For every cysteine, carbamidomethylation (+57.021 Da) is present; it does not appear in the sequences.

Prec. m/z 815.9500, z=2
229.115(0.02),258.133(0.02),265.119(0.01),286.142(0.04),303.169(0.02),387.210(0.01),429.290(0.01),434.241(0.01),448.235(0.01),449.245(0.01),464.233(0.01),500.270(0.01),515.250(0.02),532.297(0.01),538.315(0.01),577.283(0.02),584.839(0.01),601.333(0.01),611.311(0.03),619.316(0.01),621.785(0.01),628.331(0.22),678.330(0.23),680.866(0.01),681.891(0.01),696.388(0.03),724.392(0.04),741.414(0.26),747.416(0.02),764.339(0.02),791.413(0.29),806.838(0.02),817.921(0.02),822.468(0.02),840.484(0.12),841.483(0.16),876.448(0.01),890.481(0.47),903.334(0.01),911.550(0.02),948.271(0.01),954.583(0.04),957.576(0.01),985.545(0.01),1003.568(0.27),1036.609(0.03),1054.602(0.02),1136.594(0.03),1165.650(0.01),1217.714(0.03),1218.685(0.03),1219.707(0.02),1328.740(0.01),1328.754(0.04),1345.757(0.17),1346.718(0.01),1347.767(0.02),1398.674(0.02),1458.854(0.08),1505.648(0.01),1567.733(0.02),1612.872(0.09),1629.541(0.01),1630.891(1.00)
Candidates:
1) GDIQK(hib)LVITEETAK, fairly confident, 90%
Modifications: hydroxyisobutyrylation on K5 | Formula: C71H123N17O26 | Matched intensity: 77% | Cleavages seen: 8 of 13 | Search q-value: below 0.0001 | Protein: Phenylalanine--tRNA ligase beta subunit (Farsb, Q9WUA2) | Species: Mus musculus | Observed mass: 1629.885 Da | Stretches of unproven order: G1-D2, Q4-K5, E11-K14
Ion assignments:
286.142	b3
387.210	y7-H2O 2+
448.235	y4
577.283	y5
628.331	b5
678.330	y6
724.392	b6-NH3
741.414	b6
791.413	y7
822.468	b7-H2O
840.484	b7
890.481	y8
985.545	y9-H2O
1003.568	y9
1036.609	b9-H2O
1054.602	b9
1165.650	b10-H2O
1328.740	y11-NH3
1345.757	y11
1458.854	y12
1630.891	p

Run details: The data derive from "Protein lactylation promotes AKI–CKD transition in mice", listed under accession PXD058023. Organism of origin: Mus musculus. Proteins were digested with trypsin. Instrument = timsTOF Pro. Fragments with a clear isotope pattern were recalculated as singly charged ions.